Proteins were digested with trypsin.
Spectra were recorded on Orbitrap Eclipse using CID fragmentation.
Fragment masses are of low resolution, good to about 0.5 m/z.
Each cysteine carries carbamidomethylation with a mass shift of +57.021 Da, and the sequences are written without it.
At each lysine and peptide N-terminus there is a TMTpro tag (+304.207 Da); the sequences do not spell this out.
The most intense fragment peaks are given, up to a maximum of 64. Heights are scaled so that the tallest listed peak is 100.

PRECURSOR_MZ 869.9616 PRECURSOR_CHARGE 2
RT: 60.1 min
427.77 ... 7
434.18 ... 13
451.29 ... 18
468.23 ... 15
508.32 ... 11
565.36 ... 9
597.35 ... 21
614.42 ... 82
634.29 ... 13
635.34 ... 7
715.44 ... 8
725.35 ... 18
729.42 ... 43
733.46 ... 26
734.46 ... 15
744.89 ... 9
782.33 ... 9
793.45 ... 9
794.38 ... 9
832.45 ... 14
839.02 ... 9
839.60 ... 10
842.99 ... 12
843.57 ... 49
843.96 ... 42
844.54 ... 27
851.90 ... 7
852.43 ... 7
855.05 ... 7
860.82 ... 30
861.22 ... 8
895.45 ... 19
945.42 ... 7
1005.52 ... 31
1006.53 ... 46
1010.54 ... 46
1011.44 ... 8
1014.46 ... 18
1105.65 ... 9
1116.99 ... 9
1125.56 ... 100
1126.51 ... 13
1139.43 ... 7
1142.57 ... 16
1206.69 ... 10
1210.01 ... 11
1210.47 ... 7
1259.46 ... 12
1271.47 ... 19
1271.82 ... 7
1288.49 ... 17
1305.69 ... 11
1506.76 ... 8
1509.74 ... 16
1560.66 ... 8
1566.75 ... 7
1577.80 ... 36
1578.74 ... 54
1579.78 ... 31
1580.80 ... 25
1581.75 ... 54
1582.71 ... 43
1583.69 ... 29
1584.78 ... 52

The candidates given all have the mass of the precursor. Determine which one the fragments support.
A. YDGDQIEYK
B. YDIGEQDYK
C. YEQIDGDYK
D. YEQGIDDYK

D, YEQGIDDYK. Matching the b and y ions to the spectrum gives 6 for A, 8 for B, 12 for C and 15 for D.

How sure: 0.99
What each peak is: 451.29 [y1], 468.23 [b1], 597.35 [b2], 614.42 [y2], 725.35 [b3], 729.42 [y3], 782.33 [b4], 860.82 [prec-H2O++], 895.45 [b5], 1010.54 [b6], 1011.44 [b6 isotope], 1014.46 [y6], 1125.56 [b7], 1126.51 [b7 isotope], 1142.57 [y7], 1271.82 [y8], 1288.49 [b8]